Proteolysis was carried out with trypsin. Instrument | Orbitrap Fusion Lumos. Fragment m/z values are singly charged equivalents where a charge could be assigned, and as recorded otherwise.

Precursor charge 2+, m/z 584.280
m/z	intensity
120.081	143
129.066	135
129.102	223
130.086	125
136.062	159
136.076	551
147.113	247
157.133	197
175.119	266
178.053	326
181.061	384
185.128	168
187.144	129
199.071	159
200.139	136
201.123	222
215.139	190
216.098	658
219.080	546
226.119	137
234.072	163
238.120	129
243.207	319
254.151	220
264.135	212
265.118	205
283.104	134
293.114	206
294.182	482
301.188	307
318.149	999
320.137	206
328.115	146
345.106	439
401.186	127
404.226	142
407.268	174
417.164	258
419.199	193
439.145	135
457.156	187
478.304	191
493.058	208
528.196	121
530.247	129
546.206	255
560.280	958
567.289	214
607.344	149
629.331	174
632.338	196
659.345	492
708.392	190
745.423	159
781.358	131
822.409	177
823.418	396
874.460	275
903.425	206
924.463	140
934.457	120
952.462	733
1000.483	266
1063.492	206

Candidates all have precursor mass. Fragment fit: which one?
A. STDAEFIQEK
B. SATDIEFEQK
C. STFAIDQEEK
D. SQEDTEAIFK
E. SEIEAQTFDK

Choose D, SQEDTEAIFK.

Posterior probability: 99%
Peaks accounted for: [(147.113, "y1 +K"), (294.182, "y2 +F"), (407.268, "y3 +I"), (478.304, "y4 +A"), (607.344, "y5 +E"), (708.392, "y6 +T"), (823.418, "y7 +D"), (952.462, "y8 +E"), (216.098, "b2 +SQ"), (129.102, "y1-H2O"), (130.086, "y1-NH3"), (934.457, "y8-H2O"), (1063.492, "y9-NH3"), (199.071, "b2-NH3"), (328.115, "b3-NH3"), (417.164, "int(DTEA)"), (120.081, "imm(F)")]